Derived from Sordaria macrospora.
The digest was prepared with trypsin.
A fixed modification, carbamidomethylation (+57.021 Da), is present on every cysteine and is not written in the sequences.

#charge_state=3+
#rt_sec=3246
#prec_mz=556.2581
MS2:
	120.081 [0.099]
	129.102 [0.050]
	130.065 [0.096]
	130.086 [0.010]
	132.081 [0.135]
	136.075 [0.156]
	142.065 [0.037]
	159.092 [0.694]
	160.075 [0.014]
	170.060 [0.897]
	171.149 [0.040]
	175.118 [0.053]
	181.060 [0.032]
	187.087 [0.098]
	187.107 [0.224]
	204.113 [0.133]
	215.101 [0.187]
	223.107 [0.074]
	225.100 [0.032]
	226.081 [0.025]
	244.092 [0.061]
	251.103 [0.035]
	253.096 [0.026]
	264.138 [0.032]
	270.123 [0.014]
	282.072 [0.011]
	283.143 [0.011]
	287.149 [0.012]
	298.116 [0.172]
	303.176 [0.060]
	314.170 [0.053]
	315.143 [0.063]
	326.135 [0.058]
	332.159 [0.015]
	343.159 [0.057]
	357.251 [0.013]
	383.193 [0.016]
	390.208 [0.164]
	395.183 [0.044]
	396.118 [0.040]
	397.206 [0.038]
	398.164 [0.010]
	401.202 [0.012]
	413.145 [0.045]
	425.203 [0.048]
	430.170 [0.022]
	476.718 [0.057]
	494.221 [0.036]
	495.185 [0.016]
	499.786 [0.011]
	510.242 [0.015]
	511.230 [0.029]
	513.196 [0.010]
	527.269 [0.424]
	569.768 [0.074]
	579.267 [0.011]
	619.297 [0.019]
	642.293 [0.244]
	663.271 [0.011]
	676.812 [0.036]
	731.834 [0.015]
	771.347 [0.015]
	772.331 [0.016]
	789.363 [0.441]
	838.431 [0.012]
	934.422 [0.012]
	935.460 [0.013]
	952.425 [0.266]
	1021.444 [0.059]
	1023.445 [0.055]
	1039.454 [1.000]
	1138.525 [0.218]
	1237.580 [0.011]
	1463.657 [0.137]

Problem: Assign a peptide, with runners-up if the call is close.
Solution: WQDVVSYFDHSGAR (very strong)

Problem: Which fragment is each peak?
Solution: 120.08 immonium F | 136.08 immonium Y | 159.09 immonium W | 175.12 y1 | 187.11 internal VS | 215.10 internal DV | 223.11 internal SY-CO | 244.09 internal QD | 251.10 internal SY | 264.14 y5 2+ | 287.15 a2 | 298.12 b2-NH3 | 303.18 y3 | 314.17 internal DVV | 315.14 b2 | 343.16 internal QDV | 390.21 y4 | 395.18 y7 2+ | 401.20 internal DVVS | 413.15 b3-NH3 | 430.17 b3 | 476.72 y8 2+ | 510.24 y5-NH3 | 511.23 b4-H2O | 513.20 internal SYFD | 527.27 y5 | 569.77 y10 2+ | 619.30 y11 2+ | 642.29 y6 | 676.81 y12 2+ | 731.83 y13-H2O 2+ | 771.35 y7-H2O | 772.33 y7-NH3 | 789.36 y7 | 934.42 y8-H2O | 952.43 y8 | 1021.44 y9-H2O | 1039.45 y9 | 1138.53 y10 | 1237.58 y11 | 1463.66 y13-NH3

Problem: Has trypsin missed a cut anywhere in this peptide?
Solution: Missed sites: 0.

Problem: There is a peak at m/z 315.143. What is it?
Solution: That peak, m/z 315.143, is b2: the first 2 residues (WQ), charge 1+.

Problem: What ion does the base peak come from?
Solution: The ion at m/z 1039.454 is y9, corresponding to the last 9 residues (SYFDHSGAR), charge 1+.

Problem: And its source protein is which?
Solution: General negative regulator of transcription subunit 1 (SMACR_03402, A0A8S8ZQ14), residues 267 to 280.